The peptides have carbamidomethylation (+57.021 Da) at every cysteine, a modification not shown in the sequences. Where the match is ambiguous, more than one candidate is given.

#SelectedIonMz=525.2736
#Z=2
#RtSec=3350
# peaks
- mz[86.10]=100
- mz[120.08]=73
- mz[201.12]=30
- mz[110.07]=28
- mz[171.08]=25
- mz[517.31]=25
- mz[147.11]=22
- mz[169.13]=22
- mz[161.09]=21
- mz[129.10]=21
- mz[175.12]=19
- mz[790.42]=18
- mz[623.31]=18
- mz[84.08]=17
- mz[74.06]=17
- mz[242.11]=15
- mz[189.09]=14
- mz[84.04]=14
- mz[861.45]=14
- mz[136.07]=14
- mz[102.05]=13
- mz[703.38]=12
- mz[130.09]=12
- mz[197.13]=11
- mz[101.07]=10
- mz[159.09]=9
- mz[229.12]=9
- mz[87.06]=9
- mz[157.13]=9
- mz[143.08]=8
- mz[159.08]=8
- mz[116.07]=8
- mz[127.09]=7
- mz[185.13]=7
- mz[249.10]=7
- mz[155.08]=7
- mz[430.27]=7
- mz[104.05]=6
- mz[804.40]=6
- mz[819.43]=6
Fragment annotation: y1 +R (175.12), y4 +ALA (430.27), y5 +S (517.31), y6 +W (703.38), y7 +S (790.42), y8 +A (861.45), b2 +TS (189.09), b2-H2O (171.08), b3-H2O (242.11), a1 (74.06), a2 (161.09), int. AL-CO (157.13), int. SA (159.08), int. AL (185.13), immonium L/I (86.10), immonium W (159.09)
Assignment: TSASWSALAR
Probability correct: 99%
Runners-up: none close
Formula: C45H72N14O15; Theoretical neutral mass: 1048.5302 Da; Mass error: +2.4 ppm; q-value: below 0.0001

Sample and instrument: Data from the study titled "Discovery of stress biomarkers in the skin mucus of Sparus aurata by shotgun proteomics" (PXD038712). The sample was taken from Sparus aurata. Sample details: material: skin mucus; treatment: hypoxia. The digesting enzyme was trypsin. Tandem mass spectra were obtained on Q Exactive.